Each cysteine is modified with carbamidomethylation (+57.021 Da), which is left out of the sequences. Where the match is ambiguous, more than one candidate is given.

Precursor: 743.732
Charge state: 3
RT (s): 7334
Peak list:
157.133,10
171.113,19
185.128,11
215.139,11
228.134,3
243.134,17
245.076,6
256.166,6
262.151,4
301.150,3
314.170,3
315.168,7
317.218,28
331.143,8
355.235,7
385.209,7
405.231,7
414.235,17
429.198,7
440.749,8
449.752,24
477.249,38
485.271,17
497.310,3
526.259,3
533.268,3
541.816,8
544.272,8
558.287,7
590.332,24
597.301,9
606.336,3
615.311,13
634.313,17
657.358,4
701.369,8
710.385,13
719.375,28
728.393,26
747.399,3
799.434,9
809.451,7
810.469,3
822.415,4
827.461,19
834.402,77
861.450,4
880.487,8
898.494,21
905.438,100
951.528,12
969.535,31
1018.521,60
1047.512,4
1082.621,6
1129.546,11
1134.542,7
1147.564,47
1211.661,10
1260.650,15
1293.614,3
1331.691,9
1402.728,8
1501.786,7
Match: GLGSSAAAIVAAIELADELCGLK
Conf.: very strong
Other possibilities: none in contention
Chemical formula: C96H165N25O33S | Calculated mass: 2228.1722 Da | Bonds covered: 17 of 22 | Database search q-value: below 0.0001 | Protein match: Homoserine kinase (thrB, P04948) | Location: 95-117 | Species: Bacillus subtilis | Residues whose order the peaks leave open: G1-L2, S5-A7, G21-K23
Peak annotations:
  157.133 internal-AI-CO
  171.113 b2+
  185.128 internal-AI
  228.134 b3+
  245.076 internal-DE
  256.166 internal-AAI
  301.150 internal-SAAA
  314.170 internal-AIE
  315.168 b4+
  317.218 y3+
  331.143 internal-LCG
  355.235 internal-AAIV
  385.209 internal-AAIE
  429.198 internal-ELAD
  477.249 y4+
  526.259 b7-H2O+
  544.272 b7+
  590.332 y5+
  597.301 b8-H2O+
  615.311 b8+
  701.369 y6-H2O+
  710.385 b9-H2O+
  719.375 y6+
  728.393 b9+
  799.434 y15-NH3++
  809.451 b10-H2O+
  827.461 b10+
  834.402 y7+
  880.487 b11-H2O+
  898.494 b11+
  905.438 y8+
  951.528 b12-H2O+
  969.535 b12+
  1018.521 y9+
  1082.621 b13+
  1129.546 y10-H2O+
  1147.564 y10+
  1211.661 b14+
  1260.650 y11+
  1331.691 y12+
  1402.728 y13+
  1501.786 y14+
Looks chimeric with: LEHTINNLSASGENLTAAESR (3+), giving b2+ 243.134, y2+ 262.151, y5+ 533.268, y6+ 634.313, y7+ 747.399, b7+ 822.415, y10+ 1047.512, y11+ 1134.542

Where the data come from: The study covers Escherichia coli and Bacillus subtilis subsp. subtilis 6051-HGW. Experimental condition: strain: ATCC 6051; material: cells; medium: Bacillus minimal medium with glucose; treatment: glucose-2-13C labeling; dose: 0% 13C2 glucose (natural abundance). The protein sample was treated with trypsin for digestion. The peptide ions were fragmented by HCD; the mass spectrometer was Q Exactive Plus.